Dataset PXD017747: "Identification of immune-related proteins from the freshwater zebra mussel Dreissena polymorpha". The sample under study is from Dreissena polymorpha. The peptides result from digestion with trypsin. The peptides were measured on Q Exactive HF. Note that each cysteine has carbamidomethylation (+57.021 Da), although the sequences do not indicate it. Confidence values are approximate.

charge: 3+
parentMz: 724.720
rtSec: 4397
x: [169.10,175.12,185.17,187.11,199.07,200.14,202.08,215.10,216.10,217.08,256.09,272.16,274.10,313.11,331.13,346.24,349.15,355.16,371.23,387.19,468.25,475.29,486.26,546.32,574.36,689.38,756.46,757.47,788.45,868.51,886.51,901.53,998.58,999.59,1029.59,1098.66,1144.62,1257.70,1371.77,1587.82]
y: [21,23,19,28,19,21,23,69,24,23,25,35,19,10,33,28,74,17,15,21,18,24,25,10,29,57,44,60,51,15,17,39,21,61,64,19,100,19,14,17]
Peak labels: 346.24 = y3; 475.29 = y4; 574.36 = y5; 689.38 = y6; 788.45 = y7; 901.53 = y8; 1029.59 = y10; 1144.62 = y11; 1257.70 = y12; 1371.77 = y13; 1587.82 = y15; 215.10 = b2; 486.26 = b5; 355.16 = b4-18; 468.25 = b5-18; 187.11 = a2; 199.07 = int(DT-18); 200.14 = int(AK); 216.10 = int(TN); 217.08 = int(DT); 256.09 = int(DTG-18); 272.16 = int(TGL); 274.10 = int(DTG); 313.11 = int(DTN-18); 331.13 = int(DTN); 371.23 = int(TGLV); 387.19 = int(DTGL)
Shortlist:
1. VDTGLVDTNIDGALVDVEAKK: 0.99
Elemental formula: C93H158N24O35 | Explained intensity: 68% | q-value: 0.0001 | Protein match: Uncharacterized protein (DPMN_186528, A0A9D4DNF8) | Organism: Dreissena polymorpha | Precursor neutral mass: 2171.138 Da